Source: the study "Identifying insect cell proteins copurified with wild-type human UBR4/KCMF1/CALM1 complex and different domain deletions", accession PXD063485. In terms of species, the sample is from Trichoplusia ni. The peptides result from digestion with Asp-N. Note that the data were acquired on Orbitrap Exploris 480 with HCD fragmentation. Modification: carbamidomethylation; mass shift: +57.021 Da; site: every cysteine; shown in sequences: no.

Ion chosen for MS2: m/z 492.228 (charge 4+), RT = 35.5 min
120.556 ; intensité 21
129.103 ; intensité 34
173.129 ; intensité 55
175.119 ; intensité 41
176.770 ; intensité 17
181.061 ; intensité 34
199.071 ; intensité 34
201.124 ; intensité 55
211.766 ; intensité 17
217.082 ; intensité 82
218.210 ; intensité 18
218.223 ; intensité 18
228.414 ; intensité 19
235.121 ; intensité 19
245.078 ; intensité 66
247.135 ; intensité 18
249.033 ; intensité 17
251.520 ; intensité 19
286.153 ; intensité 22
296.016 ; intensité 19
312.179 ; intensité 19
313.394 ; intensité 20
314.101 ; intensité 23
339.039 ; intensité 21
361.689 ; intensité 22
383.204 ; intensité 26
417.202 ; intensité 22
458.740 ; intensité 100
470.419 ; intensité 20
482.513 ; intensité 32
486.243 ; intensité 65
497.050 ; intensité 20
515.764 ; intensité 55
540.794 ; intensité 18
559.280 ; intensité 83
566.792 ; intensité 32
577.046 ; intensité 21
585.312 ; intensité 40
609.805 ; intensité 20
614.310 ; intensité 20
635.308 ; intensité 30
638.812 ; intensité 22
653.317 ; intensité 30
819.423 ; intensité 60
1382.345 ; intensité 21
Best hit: DESLSESTSGGPPHVSSHR
Confidence in the match: 99%
PTMs: none | Chemical formula: C79H124N26O33 | Monoisotopic mass: 1964.8824 Da | Intensity explained: 59% | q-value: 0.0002 | Source protein: Uncharacterized protein LOC113496879 (LOC113496879, A0A7E5VUP5) | Protein positions: 1417-1435 | Observed mass: 1964.883 Da
Ions assigned: int(SL-CO) 173.13, y1+ 175.12, int(SL) 201.12, a2+ 217.08, int(PH) 235.12, b2+ 245.08, y2+ 312.18, b3-H2O+ 314.10, y6++ 361.69, int(ESLS) 417.20, y8++ 458.74, y4+ 486.24, y10++ 515.76, y11++ 559.28, y5+ 585.31, y12++ 609.81, y13++ 653.32, y7+ 819.42